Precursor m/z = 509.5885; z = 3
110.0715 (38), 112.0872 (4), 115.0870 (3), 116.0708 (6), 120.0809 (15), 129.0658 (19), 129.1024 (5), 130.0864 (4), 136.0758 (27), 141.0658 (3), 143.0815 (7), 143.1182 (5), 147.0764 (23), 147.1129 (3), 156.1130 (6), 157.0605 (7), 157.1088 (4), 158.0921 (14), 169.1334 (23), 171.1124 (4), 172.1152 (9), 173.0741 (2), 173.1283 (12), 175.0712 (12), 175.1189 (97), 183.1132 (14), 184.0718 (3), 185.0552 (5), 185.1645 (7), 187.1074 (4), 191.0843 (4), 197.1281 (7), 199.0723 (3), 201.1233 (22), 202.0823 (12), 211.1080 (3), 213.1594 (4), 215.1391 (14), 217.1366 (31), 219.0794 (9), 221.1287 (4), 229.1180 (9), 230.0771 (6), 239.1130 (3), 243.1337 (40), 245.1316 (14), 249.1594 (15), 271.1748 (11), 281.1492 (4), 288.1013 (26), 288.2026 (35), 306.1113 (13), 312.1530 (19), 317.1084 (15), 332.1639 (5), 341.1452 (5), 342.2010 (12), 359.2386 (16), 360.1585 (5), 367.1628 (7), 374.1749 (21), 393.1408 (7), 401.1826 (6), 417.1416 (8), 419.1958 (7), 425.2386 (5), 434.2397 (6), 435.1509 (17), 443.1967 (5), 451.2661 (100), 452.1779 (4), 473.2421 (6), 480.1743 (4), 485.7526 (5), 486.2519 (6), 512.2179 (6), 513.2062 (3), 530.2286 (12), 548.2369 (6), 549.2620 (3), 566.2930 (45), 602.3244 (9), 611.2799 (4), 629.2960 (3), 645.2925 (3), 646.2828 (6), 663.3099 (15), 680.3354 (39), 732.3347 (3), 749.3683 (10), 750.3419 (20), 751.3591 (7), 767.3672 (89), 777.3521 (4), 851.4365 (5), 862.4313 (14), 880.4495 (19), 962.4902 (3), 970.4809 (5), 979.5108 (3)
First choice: SSMLEVLSNDYIR
Confidence in the match: near certain, 99%
Mods: none; Monoisotopic mass: 1525.7446 Da; Bonds covered: 11 of 12; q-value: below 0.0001; Order not shown by the fragments: none
Fragment annotation: {"y1": 175.1189, "y2": 288.2026, "y3": 451.2661, "y4": 566.2930, "y5": 680.3354, "y6": 767.3672, "y7": 880.4495, "y8": 979.5108, "b2": 175.0712, "b3": 306.1113, "b4": 419.1958, "b5": 548.2369, "y1-H2O": 157.1088, "y1-NH3": 158.0921, "y2-NH3": 271.1748, "y3-NH3": 434.2397, "y4-NH3": 549.2620, "y5-NH3": 663.3099, "y6-NH3": 750.3419, "y8-NH3": 962.4902, "y10-H2O(2+)": 602.3244, "b2-H2O": 157.0605, "b3-H2O": 288.1013, "b4-H2O": 401.1826, "b5-H2O": 530.2286, "b6-H2O": 629.2960, "a2": 147.0764, "int LS-CO": 173.1283, "int LS-H2O": 183.1132, "int SN-H2O": 184.0718, "int VL-CO": 185.1645, "int SM-CO": 191.0843, "int LS": 201.1233, "int SN": 202.0823, "int EV-H2O": 211.1080, "int VL": 213.1594, "int LE-CO": 215.1391, "int ML-CO": 217.1366, "int SM": 219.0794, "int EV": 229.1180, "int ND": 230.0771, "int LE": 243.1337, "int ML": 245.1316, "int SND": 317.1084, "int SML": 332.1639, "int LEV": 342.2010, "int MLE": 374.1749, "int NDY": 393.1408, "int MLEV": 473.2421, "int SNDY": 480.1743, "imm R-NH3": 112.0872, "imm Y": 136.0758}

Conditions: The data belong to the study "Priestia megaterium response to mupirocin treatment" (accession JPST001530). Taxonomy: Priestia megaterium NBRC 15308 = ATCC 14581. Conditions of this sample: strain: NBRC 15308 (ATCC 14581). Enzyme used for proteolysis: trypsin. Instrument = Q Exactive.